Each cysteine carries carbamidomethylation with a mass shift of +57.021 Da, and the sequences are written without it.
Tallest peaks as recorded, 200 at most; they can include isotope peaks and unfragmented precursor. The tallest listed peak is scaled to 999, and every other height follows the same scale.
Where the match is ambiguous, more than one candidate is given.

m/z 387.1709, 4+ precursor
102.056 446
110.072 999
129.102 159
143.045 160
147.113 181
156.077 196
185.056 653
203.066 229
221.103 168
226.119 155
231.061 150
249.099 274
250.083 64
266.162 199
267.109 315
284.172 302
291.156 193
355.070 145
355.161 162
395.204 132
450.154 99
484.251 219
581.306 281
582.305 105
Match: DDNEHPQEPAEHK [90%]
Mods: none
Formula: C63H92N20O26
Theoretical neutral mass: 1544.6492 Da
Error: +3.4 ppm
Bond coverage: 5 of 12
Observed mass: 1544.654 Da
Annotation: 102.056 is Imm-E, 110.072 is Imm-H, 129.102 is y1-H2O, 147.113 is y1, 203.066 is a2, 226.119 is int(PQ), 231.061 is b2, 249.099 is int(EH-H2O), 266.162 is y2-H2O, 267.109 is int(EH), 284.172 is y2, 291.156 is y5²⁺, 355.161 is int(PQE), 395.204 is y3-H2O, 484.251 is y4, 581.306 is y5, 582.305 is y5 M+1

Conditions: The sample originates from Equus caballus. The sample: material: synovial fluid; extract: ProteoMiner depleted. Digestion was done with trypsin. Instrument: Q Exactive.